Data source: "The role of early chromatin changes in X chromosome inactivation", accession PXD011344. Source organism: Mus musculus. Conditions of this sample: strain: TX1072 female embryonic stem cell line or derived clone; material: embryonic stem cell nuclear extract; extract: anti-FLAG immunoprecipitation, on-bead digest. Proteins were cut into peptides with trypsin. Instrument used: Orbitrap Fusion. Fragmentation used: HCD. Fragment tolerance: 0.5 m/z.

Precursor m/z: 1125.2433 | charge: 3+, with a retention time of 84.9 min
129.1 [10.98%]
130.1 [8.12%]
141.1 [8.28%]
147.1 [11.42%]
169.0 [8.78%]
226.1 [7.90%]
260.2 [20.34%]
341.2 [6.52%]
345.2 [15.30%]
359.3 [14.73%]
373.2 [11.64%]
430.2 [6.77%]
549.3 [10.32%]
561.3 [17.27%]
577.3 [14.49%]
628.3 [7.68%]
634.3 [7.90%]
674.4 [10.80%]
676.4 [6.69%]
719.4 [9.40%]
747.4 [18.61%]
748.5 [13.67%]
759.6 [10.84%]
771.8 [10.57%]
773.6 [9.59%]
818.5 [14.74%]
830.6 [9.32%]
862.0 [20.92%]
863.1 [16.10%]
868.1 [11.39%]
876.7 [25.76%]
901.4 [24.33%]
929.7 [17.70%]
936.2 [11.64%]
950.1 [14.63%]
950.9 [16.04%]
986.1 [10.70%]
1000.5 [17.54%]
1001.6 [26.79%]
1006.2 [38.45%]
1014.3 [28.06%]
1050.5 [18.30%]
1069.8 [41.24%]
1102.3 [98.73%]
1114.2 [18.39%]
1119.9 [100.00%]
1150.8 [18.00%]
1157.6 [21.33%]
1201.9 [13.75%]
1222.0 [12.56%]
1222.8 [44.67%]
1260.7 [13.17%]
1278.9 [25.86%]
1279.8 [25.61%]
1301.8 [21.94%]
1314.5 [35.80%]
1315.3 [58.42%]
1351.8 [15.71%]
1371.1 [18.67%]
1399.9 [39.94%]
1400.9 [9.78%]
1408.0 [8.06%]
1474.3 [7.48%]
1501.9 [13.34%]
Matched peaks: y1 = 147.1 | y2 = 260.2 | y3 = 359.3 | y5 = 561.3 | y6 = 674.4 | y7 = 773.6 | y12 = 1260.7 | y18^2 = 986.1 | y23^2 = 1222.0 | y24^2 = 1278.9 | y25^2 = 1314.5 | y26^2 = 1371.1 | y30^3 = 1050.5 | b2 = 169.0 | b3 = 226.1 | b4 = 373.2 | b5 = 430.2 | b6 = 577.3 | b7 = 634.3 | b8 = 747.4 | b9 = 818.5 | b16^2 = 759.6 | b19^2 = 950.1 | b20^2 = 1014.3 | b20^3 = 676.4 | b23^2 = 1150.8 | b30^3 = 1006.2 | y1-18 = 129.1 | y3-18 = 341.2 | a2 = 141.1 | a4 = 345.2 | a6 = 549.3 | a8 = 719.4 | b18^2 or y25^3 = 876.7 | y29^3 or b11-17 = 1001.6
Matches:
1. APGFGFGIAISGGRDNPHFQSGETSIVISDVLK (very strong)
Mods: none | Formula: C151H233N41O47 | Calculated mass: 3372.7103 Da | Share of listed intensity explained: 43% | Backbone bonds with an ion: 21 of 32 | Protein: Tight junction protein 1 (Tjp1, P39447) | Residues the ladder does not order: A1-P2, S11-D15, P17-F19, G22-E23, T24-I26, S29-D30